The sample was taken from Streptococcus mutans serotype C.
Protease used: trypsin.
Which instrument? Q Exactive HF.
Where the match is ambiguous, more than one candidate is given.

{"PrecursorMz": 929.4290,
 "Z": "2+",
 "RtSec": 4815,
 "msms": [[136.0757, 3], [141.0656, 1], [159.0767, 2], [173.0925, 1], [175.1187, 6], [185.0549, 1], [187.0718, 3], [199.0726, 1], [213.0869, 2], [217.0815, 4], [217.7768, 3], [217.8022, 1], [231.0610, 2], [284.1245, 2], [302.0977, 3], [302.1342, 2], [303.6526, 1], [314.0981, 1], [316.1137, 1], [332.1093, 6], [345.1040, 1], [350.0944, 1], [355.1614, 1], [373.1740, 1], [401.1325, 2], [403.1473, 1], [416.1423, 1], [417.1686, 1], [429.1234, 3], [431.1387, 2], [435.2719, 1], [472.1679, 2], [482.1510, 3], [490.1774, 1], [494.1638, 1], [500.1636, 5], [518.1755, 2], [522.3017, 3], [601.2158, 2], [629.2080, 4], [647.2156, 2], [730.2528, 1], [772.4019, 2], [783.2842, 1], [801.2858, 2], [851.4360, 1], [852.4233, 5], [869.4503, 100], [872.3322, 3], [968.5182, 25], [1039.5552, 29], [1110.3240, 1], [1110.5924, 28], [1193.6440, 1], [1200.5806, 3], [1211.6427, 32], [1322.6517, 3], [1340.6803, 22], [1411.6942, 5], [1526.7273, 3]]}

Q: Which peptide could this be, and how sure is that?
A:
- TDDN[Deamidated]AETAAVPSYSFIR (prob. 98%)

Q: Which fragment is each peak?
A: 136.0757 is imm Y, 159.0767 is int(N[Deamidated]A-CO), 173.0925 is int(TA), 175.1187 is y1, 187.0718 is int(N[Deamidated]A), 199.0726 is b2-H2O, 217.0815 is b2, 231.0610 is int(DD), 284.1245 is int(AET-H2O), 302.0977 is int(DN[Deamidated]A), 302.1342 is int(AET), 314.0981 is b3-H2O, 316.1137 is int(N[Deamidated]AE), 332.1093 is b3, 373.1740 is int(AETA), 429.1234 is b4-H2O, 431.1387 is int(DN[Deamidated]AE), 435.2719 is y3, 490.1774 is a5, 500.1636 is b5-H2O, 518.1755 is b5, 522.3017 is y4, 629.2080 is b6-H2O, 647.2156 is b6, 730.2528 is b7-H2O, 772.4019 is y6, 801.2858 is b8-H2O, 851.4360 is y7-H2O, 852.4233 is y7-NH3, 869.4503 is y7, 872.3322 is b9-H2O, 968.5182 is y8, 1039.5552 is y9, 1110.5924 is y10, 1211.6427 is y11, 1340.6803 is y12

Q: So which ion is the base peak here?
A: The ion observed at m/z 869.4503 is y7. It represents the last 7 residues (PSYSFIR), charge 1+.

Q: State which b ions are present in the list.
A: b2, b3, b5 and b6.

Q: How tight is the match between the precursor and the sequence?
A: Calculated m/z 929.4287 implies an error of +0.3 ppm.